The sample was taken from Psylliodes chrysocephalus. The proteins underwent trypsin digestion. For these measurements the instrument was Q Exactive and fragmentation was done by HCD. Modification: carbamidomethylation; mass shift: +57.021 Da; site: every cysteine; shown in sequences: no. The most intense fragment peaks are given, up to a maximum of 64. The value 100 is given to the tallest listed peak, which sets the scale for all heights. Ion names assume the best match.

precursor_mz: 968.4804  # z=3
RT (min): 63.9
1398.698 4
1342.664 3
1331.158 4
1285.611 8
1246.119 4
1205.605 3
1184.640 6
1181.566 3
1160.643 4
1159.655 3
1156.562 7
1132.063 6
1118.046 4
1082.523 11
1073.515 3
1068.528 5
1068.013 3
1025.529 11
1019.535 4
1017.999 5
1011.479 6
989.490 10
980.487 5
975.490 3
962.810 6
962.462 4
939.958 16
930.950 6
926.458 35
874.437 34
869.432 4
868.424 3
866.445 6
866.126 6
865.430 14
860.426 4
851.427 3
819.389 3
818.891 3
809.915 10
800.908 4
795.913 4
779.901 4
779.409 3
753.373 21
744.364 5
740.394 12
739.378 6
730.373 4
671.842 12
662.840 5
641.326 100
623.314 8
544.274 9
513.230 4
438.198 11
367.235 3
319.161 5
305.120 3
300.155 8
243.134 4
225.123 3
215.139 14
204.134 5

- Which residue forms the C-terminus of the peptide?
  Lysine, i.e. K.

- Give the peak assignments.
    204.13 y2
  215.14 a2
  225.12 b2-H2O
  243.13 b2
  300.16 b3
  319.16 y3
  438.20 int PPQD
  544.27 y5
  623.31 y6-H2O
  641.33 y6
  662.84 b12-H2O++
  671.84 b12++
  740.39 y7
  744.36 b13-H2O++
  753.37 b13++
  800.91 b14-H2O++
  809.92 b14++
  851.43 y8-H2O
  865.43 b15-H2O++
  869.43 y8
  874.44 b15++
  926.46 y9
  930.95 b16-H2O++
  939.96 b16++
  962.81 precursor-NH3+++
  980.49 b17-H2O++
  989.49 b17++
  1011.48 y18++
  1018.00 b18++
  1025.53 y10
  1068.01 y19++
  1073.52 b19-H2O++
  1082.52 b19++
  1132.06 b20++
  1156.56 y11
  1181.57 y21++
  1205.61 b11
  1285.61 y12
  1331.16 y24++
  1342.66 b12
  1398.70 y13

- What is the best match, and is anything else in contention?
  - EIGLEQVLHGEHYIEMVGEVPPQDGK (0.99)

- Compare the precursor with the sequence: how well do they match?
  Calculation gives m/z 968.4796, hence an error of +0.8 ppm.

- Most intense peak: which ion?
  The signal at m/z 641.326 is annotated y6: the last 6 residues (PPQDGK), charge 1+.

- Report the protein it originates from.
  Peroxisomal multifunctional enzyme type 2 (PSYICH_LOCUS8535, A0A9P0GF57), residues 380 to 405.